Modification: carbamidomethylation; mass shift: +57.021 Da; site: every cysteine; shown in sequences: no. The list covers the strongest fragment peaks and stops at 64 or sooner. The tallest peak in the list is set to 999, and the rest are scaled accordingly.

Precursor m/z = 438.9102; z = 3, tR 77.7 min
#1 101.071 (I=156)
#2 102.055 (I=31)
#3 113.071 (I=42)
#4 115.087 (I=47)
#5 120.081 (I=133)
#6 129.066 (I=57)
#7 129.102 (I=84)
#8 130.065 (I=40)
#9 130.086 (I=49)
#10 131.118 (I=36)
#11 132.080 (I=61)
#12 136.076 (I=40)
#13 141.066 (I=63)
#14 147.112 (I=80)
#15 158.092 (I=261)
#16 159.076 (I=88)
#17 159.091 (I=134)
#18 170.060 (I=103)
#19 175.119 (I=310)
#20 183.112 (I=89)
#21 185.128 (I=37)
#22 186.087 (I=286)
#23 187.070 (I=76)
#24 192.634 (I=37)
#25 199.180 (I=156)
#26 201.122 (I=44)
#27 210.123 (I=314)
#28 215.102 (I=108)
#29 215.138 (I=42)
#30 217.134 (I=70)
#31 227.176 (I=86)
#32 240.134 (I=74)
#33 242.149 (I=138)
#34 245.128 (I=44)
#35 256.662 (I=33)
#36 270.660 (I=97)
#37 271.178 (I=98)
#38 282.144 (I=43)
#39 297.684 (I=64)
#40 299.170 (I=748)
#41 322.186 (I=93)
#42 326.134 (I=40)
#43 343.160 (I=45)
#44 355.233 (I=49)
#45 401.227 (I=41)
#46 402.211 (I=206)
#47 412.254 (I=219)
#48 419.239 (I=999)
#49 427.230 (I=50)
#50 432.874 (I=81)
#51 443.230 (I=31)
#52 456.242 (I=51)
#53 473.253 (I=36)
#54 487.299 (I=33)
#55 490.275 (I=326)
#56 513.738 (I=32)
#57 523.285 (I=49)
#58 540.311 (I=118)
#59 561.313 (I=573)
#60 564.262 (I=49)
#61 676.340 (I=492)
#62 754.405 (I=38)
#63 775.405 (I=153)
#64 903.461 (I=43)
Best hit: NAIIQVDAAPFR - confident, 99%
Modifications: none
Matched intensity: 81%
Bonds covered: 10 of 11
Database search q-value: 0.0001
Protein match: 40S ribosomal protein S8 (AXG93_4343s1180, A0A176VVF4)
Species: Marchantia polymorpha
Observed mass: 1313.709 Da
Peak assignments:
#1 101.071 (I=156) immonium Q
#2 102.055 (I=31) n/a
#3 113.071 (I=42) n/a
#4 115.087 (I=47) n/a
#5 120.081 (I=133) immonium F
#6 129.066 (I=57) n/a
#7 129.102 (I=84) n/a
#8 130.065 (I=40) n/a
#9 130.086 (I=49) n/a
#10 131.118 (I=36) n/a
#11 132.080 (I=61) n/a
#12 136.076 (I=40) n/a
#13 141.066 (I=63) n/a
#14 147.112 (I=80) n/a
#15 158.092 (I=261) a2
#16 159.076 (I=88) int DA-CO
#17 159.091 (I=134) n/a
#18 170.060 (I=103) n/a
#19 175.119 (I=310) y1
#20 183.112 (I=89) n/a
#21 185.128 (I=37) int AI
#22 186.087 (I=286) b2
#23 187.070 (I=76) int DA
#24 192.634 (I=37) n/a
#25 199.180 (I=156) int II-CO
#26 201.122 (I=44) n/a
#27 210.123 (I=314) y3²⁺
#28 215.102 (I=108) int VD
#29 215.138 (I=42) n/a
#30 217.134 (I=70) int PF-CO
#31 227.176 (I=86) int II
#32 240.134 (I=74) int AAP
#33 242.149 (I=138) int IQ
#34 245.128 (I=44) int PF
#35 256.662 (I=33) n/a
#36 270.660 (I=97) n/a
#37 271.178 (I=98) a3
#38 282.144 (I=43) b3-NH3
#39 297.684 (I=64) n/a
#40 299.170 (I=748) b3
#41 322.186 (I=93) y2
#42 326.134 (I=40) n/a
#43 343.160 (I=45) int QVD
#44 355.233 (I=49) int IIQ
#45 401.227 (I=41) y3-H2O
#46 402.211 (I=206) y3-NH3
#47 412.254 (I=219) b4
#48 419.239 (I=999) y3
#49 427.230 (I=50) n/a
#50 432.874 (I=81) n/a
#51 443.230 (I=31) y8-H2O²⁺
#52 456.242 (I=51) int IQVD
#53 473.253 (I=36) y4-NH3
#54 487.299 (I=33) n/a
#55 490.275 (I=326) y4
#56 513.738 (I=32) n/a
#57 523.285 (I=49) b5-NH3
#58 540.311 (I=118) b5
#59 561.313 (I=573) y5
#60 564.262 (I=49) n/a
#61 676.340 (I=492) y6
#62 754.405 (I=38) b7
#63 775.405 (I=153) y7
#64 903.461 (I=43) y8

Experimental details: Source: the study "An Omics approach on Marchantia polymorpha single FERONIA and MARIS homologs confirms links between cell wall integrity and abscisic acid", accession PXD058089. The sample material stems from Marchantia polymorpha. The protein sample was treated with trypsin for digestion. Precursors were fragmented using HCD; instrument: Q Exactive Plus.